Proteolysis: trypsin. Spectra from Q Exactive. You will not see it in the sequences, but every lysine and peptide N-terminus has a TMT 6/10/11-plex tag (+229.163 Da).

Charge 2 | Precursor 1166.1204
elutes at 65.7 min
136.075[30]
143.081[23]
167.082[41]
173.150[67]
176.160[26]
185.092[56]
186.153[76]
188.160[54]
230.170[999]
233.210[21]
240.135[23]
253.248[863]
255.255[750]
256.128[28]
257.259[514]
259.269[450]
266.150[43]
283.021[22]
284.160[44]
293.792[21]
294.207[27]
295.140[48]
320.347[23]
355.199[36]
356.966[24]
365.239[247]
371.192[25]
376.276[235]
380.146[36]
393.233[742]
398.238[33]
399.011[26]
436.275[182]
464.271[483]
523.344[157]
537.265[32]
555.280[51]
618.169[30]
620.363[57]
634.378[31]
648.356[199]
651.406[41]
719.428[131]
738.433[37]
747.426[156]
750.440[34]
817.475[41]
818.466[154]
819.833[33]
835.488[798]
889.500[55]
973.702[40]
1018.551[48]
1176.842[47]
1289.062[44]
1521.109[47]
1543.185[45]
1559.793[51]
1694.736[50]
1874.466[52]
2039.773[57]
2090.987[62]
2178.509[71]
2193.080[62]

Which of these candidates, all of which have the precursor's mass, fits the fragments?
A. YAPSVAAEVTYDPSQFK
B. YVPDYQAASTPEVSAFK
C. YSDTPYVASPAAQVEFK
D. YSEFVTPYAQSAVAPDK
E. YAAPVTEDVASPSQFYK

Best fit: A
Match counts for b and y ions: 12 for A, 3 for B, 4 for C, 2 for D and 3 for E.

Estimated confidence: near certain
Interpreted peaks:
  376.276 y1
  523.344 y2
  651.406 y3
  738.433 y4
  835.488 y5
  393.233 b1
  464.271 b2
  648.356 b4
  747.426 b5
  818.466 b6
  889.500 b7
  1018.551 b8
  634.378 y3-NH3
  817.475 y5-H2O
  365.239 a1
  436.275 a2
  620.363 a4
  719.428 a5
  143.081 internal AA
  167.082 internal PS-H2O
  185.092 internal PS
  256.128 internal APS
  266.150 internal PSV-H2O
  284.160 internal PSV
  355.199 internal APSV
  371.192 internal VAAE
  380.146 internal TYD
  555.280 internal PSVAAE
  136.075 imm(Y)
  230.170 intact tag